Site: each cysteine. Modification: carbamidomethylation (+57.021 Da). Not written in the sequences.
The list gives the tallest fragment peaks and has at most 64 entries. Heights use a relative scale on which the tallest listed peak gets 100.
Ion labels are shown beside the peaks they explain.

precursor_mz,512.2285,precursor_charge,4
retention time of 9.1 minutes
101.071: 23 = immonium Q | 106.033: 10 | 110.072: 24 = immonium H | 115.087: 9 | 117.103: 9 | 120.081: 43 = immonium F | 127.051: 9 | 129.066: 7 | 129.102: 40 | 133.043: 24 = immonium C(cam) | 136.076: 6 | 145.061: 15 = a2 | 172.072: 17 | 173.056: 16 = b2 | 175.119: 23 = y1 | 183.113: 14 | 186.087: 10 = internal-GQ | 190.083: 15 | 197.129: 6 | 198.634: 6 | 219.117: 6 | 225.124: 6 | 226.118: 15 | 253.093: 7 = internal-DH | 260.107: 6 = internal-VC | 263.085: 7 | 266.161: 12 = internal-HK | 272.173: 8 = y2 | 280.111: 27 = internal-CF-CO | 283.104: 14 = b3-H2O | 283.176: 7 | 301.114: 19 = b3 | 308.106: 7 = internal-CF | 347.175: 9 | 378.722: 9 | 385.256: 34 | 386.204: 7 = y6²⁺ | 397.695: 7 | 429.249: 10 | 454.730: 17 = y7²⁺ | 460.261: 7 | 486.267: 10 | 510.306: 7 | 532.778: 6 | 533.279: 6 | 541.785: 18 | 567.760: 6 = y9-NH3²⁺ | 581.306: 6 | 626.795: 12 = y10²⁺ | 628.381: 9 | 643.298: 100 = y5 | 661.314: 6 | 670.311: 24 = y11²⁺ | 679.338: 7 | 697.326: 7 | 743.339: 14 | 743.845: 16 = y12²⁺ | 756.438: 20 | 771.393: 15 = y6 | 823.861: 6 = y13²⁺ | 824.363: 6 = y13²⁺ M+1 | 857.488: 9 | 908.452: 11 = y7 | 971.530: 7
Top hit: N[Deamidated]GQVCFSTQDHKPCNPR - strong, 85% / NGQ[Deamidated]VCFSTQDHKPCNPR - very weak, 15%
PTMs: deamidation on N1 | Formula: C83H128N28O29S2 | Monoisotopic mass: 2044.8843 Da | Cleavages seen: 11 of 16 | From protein: Protein phosphatase 1B (PPM1B, O75688) | Protein positions: 159-175 | Observed mass: 2044.885 Da | Order taken from the database: N1-G2, T8-D10, P13-N15

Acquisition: The sample was taken from Homo sapiens. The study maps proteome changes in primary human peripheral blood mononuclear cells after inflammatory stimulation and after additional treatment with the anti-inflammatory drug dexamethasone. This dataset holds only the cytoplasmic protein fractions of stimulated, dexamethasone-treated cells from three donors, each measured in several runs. Sample details: material: peripheral blood mononuclear cells; treatment: inflammatory stimulation plus dexamethasone; extract: cytoplasmic proteins. Proteolysis: trypsin. Fragmented using HCD.